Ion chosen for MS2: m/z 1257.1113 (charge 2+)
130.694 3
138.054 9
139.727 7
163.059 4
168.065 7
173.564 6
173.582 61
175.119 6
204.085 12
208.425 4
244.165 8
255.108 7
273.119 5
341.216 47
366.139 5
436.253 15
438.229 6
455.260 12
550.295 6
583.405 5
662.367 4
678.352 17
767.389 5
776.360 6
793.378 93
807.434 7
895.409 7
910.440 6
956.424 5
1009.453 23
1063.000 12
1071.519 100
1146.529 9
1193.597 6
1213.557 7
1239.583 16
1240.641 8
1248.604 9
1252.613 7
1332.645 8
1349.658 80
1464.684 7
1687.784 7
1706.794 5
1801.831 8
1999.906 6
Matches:
#1 QGSVPPLQNQDPPGASENLENPPK (90%)
PTMs: none | Formula: C107H169N31O39 | Error: -4.5 ppm | Precursor neutral mass: 2512.208 Da | Order not shown by the fragments: Q1-S3, P5-Q8, N9-Q10, P13-E20, P23-K24
Peak labels:
y(2) +PK 244.165
y(3) +P 341.216
y(4) +N 455.260
y(12) 1252.613
y(13) +P 1349.658
y(14) +D 1464.684
y(16) +NQ 1706.794
y(20)++ 1071.519
b(3) +QGS 273.119
b(8) 807.434
y(4)-NH3 438.229
y(13)-NH3 1332.645
y(20)-NH3++ 1063.000
b(3)-H2O 255.108
precursor-NH3++ 1248.604
int PPLQ 436.253
int PPLQN 550.295
int PPLQNQ 678.352

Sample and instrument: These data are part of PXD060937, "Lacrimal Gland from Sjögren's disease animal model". The sample analysed here came from Mus musculus. Sample conditions: material: lacrimal gland; strain: BALB/c; health: healthy control; time: 38 weeks of age; extract: urea lysate, S-Trap tryptic digest. Digestion protease: trypsin. Data were collected with HCD fragmentation on Orbitrap Fusion ETD.